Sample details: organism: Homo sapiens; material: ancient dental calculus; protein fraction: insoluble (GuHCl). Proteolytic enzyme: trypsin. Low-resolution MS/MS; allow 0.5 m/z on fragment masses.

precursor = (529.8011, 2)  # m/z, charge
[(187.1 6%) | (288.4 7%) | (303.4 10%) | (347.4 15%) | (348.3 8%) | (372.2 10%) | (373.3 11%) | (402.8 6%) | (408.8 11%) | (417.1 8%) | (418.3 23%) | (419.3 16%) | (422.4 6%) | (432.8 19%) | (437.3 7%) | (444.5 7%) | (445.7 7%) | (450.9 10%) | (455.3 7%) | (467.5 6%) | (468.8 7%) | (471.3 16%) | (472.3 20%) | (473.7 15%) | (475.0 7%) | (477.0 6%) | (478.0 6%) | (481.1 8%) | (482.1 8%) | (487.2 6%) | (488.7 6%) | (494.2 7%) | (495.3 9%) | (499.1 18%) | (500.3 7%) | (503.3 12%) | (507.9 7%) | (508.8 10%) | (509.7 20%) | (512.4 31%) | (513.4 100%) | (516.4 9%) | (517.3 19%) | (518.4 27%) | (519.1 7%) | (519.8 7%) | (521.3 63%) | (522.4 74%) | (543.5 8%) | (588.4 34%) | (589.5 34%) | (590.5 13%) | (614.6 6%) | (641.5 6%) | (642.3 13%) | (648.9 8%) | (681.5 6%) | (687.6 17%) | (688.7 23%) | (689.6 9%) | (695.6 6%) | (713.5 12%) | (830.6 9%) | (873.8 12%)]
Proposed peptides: {"VSGQVAVATAR": "99%"}
Precursor error: -0.3 ppm | Matched intensity: 12% | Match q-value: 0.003 | Residues whose order the peaks leave open: V1-S2, G3-Q4, A8-R11
Explained peaks:
- 187.1: b2
- 372.2: b4
- 418.3: y4
- 471.3: b5
- 517.3: y5
- 588.4: y6
- 641.5: b7